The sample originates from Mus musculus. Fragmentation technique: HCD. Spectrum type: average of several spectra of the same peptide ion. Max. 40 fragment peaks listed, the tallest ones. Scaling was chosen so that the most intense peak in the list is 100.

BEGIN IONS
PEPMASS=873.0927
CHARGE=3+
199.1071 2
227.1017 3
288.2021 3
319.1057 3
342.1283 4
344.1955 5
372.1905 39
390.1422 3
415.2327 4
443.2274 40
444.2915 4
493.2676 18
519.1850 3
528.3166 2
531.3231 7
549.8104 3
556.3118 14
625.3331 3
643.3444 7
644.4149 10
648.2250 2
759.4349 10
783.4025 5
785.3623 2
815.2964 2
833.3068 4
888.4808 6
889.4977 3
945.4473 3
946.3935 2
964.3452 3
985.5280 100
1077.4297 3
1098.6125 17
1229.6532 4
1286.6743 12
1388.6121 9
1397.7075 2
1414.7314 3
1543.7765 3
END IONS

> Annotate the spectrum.
288.2021 is y2 +IR; 444.2915 is y4 +GV; 531.3231 is y5 +S; 759.4349 is y7 +DL; 888.4808 is y8 +E; 985.5280 is y9 +P; 493.2676 is y9(2+); 1098.6125 is y10 +L; 549.8104 is y10(2+); 1229.6532 is y11 +M; 1286.6743 is y12 +G; 1414.7314 is y13 +Q; 1543.7765 is y14 +E; 372.1905 is b3 +Q[-17.0265]LF; 443.2274 is b4 +A; 556.3118 is b5 +L; 643.3444 is b6 +S; 945.4473 is b9 +C[+57.0215]AA; 1388.6121 is b13; 1397.7075 is y13-NH3; 625.3331 is b6-H2O; 785.3623 is b7-H2O; 344.1955 is a3; 415.2327 is a4; 528.3166 is a5; 199.1071 is int(PE-CO); 227.1017 is int(PE); 319.1057 is int(SC[+57.0215]A); 342.1283 is int(PED); 390.1422 is int(SC[+57.0215]AA); 889.4977 is y8+i

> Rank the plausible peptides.
Q[-17.0265]LFALSC[+57.0215]AAEEQGMLPEDLSGVIR (very strong)

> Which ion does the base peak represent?
The annotation at m/z 985.5280 is y9, which stands for the last 9 residues (PEDLSGVIR), charge 1+.

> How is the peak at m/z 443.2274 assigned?
The peak at m/z 443.2274 is assigned to b4, which represents the first 4 residues (QLFA), charge 1+.